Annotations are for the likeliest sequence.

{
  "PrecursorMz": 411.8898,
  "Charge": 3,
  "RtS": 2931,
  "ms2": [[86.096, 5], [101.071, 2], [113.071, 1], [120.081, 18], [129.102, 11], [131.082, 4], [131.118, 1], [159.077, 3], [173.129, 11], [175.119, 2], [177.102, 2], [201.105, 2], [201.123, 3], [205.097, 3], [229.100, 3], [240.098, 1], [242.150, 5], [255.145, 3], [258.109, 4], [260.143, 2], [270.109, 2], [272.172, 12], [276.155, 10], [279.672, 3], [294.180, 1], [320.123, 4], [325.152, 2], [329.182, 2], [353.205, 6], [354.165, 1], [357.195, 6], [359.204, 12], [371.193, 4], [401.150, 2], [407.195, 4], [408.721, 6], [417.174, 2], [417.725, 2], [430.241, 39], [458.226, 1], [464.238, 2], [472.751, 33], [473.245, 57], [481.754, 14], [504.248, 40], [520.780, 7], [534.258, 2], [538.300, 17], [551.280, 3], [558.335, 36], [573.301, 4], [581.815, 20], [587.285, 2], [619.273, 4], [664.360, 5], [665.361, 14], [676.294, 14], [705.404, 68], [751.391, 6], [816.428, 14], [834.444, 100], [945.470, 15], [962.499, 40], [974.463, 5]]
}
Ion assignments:
86.10: immonium L/I
101.07: immonium Q
120.08: immonium F
131.08: a2
159.08: b2
173.13: internal-SL-28
175.12: y1
201.12: internal-SL
240.10: internal-QE-18
242.15: internal-LQ
255.15: y2-17
258.11: internal-QE
272.17: y2
279.67: y5^2
329.18: internal-SLQ
353.21: y6^2
359.20: y3
371.19: internal-LQE
408.72: y7-18^2
417.73: y7^2
430.24: y4
458.23: internal-SLQE
472.75: b9-18^2
473.25: b9-17^2
481.75: b9^2
538.30: y9^2
558.34: y5
573.30: y10-17^2
581.82: y10^2
705.40: y6
816.43: y7-18
834.44: y7
945.47: b9-17
962.50: b9
Assignment: ASLQEFKASPR (very high, 99%)
Mods: none | Chemical formula: C54H88N16O17 | Error: -3.0 ppm | Intensity explained: 78% | Bond coverage: 9 of 10 | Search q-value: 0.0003 | Protein: Insulin-like growth factor-binding protein 5 (Igfbp5, Q07079) | Organism: Mus musculus | Measured neutral mass: 1232.648 Da | Termini: one end was not made by the enzyme

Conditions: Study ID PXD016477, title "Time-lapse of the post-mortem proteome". Material from Mus musculus was analysed. Dentaries cleaned, crushed, HCl-demineralised; pellet resuspended in ammonium bicarbonate/DTT/urea, trypsin digested; nano-LC C18 120 min gradient on Q Exactive, DDA top-10, label-free spectral counting. Recorded for this sample: strain: CBB6F1; material: mandible (dentary); genotype: wild type; treatment: post-mortem at 21 °C; time: 24 h post-mortem. Enzyme: trypsin. Instrument: Q Exactive.